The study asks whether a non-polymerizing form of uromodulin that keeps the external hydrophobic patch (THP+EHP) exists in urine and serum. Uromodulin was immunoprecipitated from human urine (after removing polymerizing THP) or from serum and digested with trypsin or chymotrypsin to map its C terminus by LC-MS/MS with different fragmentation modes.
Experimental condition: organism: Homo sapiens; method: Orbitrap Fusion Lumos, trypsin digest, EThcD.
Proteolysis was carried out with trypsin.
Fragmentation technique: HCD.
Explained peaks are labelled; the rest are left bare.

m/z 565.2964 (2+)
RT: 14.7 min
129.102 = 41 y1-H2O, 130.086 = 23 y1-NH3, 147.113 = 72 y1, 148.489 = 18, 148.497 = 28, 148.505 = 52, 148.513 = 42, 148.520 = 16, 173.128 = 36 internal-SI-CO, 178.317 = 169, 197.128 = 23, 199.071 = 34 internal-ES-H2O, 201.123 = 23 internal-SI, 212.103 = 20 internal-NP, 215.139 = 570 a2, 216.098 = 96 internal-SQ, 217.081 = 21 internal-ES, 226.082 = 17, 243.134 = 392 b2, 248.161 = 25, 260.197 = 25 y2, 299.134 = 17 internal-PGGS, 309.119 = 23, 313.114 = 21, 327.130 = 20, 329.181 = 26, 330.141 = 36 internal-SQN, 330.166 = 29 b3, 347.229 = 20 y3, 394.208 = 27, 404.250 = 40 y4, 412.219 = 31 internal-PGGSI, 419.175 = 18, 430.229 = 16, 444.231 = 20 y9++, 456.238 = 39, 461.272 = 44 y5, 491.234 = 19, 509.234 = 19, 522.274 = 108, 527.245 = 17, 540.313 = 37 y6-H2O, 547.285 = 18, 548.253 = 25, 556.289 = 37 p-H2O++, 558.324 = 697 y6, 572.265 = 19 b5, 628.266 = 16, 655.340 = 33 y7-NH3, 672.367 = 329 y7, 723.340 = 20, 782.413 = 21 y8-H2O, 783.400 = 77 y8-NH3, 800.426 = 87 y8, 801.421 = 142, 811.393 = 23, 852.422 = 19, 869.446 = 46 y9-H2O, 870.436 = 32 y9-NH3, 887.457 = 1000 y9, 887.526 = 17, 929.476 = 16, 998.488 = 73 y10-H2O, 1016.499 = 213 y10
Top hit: LESQNPGGSIK
Estimated confidence: 0.99
Modifications: none
Elemental formula: C47H80N14O18
Monoisotopic mass: 1128.5775 Da
Error: +0.7 ppm
Cleavages seen: 10 of 10
Observed mass: 1128.578 Da
Residues the ladder does not order: none